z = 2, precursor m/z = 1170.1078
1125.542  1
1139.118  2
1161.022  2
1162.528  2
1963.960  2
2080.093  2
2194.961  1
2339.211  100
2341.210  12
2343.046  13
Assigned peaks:
p	2339.21
Top candidate: M(+15.99)IPGGLSEAKPATPEIQEIVDK
ID confidence: 60%
Alternative assignments: another sequence or form, probability 40%

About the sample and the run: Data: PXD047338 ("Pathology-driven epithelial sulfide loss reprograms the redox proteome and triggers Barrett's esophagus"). The sample was prepared from Homo sapiens. Sample conditions: material: esophageal biopsy. Digestion of the proteins employed trypsin. Spectrometer: timsTOF Pro 2.